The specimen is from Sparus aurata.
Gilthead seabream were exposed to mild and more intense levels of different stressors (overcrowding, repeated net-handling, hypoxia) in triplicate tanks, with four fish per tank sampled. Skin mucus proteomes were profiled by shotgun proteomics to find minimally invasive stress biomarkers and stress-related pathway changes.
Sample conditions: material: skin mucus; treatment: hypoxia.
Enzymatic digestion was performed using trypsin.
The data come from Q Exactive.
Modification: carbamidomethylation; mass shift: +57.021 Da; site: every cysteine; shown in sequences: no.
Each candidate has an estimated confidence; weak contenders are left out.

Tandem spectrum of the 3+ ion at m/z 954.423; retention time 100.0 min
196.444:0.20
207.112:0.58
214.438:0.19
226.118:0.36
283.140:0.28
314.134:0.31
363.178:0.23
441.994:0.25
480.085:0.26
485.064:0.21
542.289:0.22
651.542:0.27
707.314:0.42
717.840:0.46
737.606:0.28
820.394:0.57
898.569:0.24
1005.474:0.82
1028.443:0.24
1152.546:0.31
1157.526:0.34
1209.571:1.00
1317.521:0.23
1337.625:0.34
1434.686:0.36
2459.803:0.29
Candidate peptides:
  AYPTDPHQESDWPQGFGQLSQEGMR (very likely)
Calculated monoisotopic mass: 2860.2511 Da
Share of listed intensity explained: 69%
Bond coverage: 9 of 24
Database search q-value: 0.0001
Species: Sparus aurata
Observed mass: 2860.247 Da
Order not fixed by the main ion series: A1-D5, P6-W12, G17-Q18, S20-E22, G23-R25
Fragment annotation: 363.18 = y3, 707.31 = y6, 820.39 = y7, 1005.47 = y9, 1152.55 = y10, 1209.57 = y11, 1337.63 = y12, 1434.69 = y13, 717.84 = y13++, 1157.53 = y20++, 207.11 = a2, 226.12 = int. PQ, 283.14 = int. PQG, 314.13 = int. PTD